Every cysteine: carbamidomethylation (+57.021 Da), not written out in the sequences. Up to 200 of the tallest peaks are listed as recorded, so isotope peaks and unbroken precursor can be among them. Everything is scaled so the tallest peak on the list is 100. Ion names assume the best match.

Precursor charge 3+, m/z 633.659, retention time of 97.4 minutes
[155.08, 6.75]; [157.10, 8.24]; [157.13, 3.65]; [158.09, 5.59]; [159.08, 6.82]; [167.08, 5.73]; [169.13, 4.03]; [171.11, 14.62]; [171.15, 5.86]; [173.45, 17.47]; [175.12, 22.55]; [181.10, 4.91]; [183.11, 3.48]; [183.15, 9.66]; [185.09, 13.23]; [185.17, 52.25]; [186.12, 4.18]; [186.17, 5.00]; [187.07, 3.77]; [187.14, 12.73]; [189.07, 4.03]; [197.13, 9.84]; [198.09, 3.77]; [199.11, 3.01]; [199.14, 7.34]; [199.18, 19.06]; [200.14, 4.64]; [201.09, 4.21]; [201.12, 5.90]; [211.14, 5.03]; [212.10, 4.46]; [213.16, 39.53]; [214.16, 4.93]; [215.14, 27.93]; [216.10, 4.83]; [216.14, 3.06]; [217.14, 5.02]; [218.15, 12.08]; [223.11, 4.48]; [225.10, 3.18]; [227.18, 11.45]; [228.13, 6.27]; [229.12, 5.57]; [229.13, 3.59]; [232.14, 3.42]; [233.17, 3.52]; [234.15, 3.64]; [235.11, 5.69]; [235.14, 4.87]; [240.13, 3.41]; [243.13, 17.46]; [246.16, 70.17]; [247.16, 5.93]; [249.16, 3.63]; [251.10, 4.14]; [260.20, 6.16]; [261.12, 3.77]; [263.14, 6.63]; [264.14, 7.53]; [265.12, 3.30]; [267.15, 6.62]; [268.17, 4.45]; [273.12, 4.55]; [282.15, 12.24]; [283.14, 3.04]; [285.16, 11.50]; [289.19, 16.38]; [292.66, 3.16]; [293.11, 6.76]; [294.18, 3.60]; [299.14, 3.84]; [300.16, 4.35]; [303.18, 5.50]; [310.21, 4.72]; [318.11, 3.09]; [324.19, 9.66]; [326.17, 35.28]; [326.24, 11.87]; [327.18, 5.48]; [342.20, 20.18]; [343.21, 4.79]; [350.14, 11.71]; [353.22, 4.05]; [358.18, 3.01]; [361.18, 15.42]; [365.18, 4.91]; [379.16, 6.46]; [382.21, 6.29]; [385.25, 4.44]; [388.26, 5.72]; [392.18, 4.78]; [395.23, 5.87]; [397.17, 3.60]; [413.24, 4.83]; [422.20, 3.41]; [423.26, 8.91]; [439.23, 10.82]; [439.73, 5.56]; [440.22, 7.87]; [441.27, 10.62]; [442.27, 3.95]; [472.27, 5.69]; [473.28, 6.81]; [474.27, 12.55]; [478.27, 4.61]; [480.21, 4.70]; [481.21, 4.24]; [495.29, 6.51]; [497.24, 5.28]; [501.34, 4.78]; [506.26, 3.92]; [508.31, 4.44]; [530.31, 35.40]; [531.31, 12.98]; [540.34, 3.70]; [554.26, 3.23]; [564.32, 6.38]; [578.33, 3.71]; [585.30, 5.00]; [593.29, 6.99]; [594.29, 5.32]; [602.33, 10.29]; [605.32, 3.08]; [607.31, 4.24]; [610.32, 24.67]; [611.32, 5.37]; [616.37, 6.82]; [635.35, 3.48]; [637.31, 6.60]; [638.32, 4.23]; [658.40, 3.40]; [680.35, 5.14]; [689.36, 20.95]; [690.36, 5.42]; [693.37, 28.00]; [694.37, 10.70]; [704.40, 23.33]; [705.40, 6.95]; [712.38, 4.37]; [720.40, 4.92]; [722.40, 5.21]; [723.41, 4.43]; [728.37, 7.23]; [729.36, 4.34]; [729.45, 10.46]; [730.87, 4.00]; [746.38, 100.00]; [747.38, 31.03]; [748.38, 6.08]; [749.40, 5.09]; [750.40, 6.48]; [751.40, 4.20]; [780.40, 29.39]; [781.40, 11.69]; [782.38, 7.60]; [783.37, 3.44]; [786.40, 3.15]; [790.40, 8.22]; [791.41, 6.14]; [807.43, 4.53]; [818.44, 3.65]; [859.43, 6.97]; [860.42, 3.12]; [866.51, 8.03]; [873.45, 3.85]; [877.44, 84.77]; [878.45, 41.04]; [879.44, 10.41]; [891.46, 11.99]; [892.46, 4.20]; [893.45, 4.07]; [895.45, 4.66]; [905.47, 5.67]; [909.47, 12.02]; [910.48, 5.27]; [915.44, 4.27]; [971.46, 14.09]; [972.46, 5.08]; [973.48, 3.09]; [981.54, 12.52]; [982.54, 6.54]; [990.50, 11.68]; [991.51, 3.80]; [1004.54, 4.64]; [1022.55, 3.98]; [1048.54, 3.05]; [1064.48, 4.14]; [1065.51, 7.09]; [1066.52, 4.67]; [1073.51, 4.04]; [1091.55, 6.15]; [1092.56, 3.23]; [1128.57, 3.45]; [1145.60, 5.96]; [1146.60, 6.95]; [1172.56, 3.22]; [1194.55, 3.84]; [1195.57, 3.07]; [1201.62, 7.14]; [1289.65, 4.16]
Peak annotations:
y1-NH3	158.09
b2	171.11
y1	175.12
y3++	181.10
y2-NH3	229.13
y2	246.16
y2 isotope	247.16
internal GSQ	273.12
internal PTT-H2O	282.15
b3	285.16
y5-H2O++	292.66
internal PTT	300.16
internal PLD	326.17
internal PLD isotope	327.18
y3	361.18
b4-NH3	365.18
b4	382.21
internal PTTI	413.24
internal NPLD	440.22
y4	474.27
b5-NH3	478.27
b5	495.29
y5-NH3	585.30
b6-NH3	593.29
y5	602.33
b6	610.32
b6 isotope	611.32
y6	689.36
y6 isotope	690.36
y7-H2O	728.37
y7	746.38
y7 isotope	747.38
y7 2nd isotope	748.38
b8-H2O	790.40
b8-H2O isotope	791.41
b9-H2O	891.46
b9-H2O isotope	892.46
b9-H2O 2nd isotope	893.45
b9	909.47
b9 isotope	910.48
y9-NH3	973.48
y9	990.50
y9 isotope	991.51
b10-H2O	1004.54
b10	1022.55
y10	1091.55
y10 isotope	1092.56
y12	1289.65
Shortlist:
1. IGNPLDPTTIMGSQIDAR	very high
Molecular formula: C80H135N23O28S; Theoretical neutral mass: 1897.9568 Da; Bond coverage: 15 of 17; Protein: Aldehyde dehydrogenase (NAD) family protein (aldA, D5RD92); Taxon: Fusobacterium nucleatum; Order not fixed by the main ion series: I1-G2, P7-T8
Another precursor seems to contribute: EIVVVYEGMPSYGGLAGR (3+), giving y2 232.14, b2 243.13, y3 303.18, b3 342.20, b4 441.27, y5 473.28, y6 530.31, b5 540.34, y7 693.37, y8 780.40, y11 1065.51, y12 1194.55

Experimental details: Species: Fusobacterium nucleatum subsp. nucleatum ATCC 23726. Sample details: strain: ATCC 23726; material: cells; genome: NZ_CP028109.1. The proteins underwent trypsin digestion. Spectra from Orbitrap Fusion, fragmentation method HCD.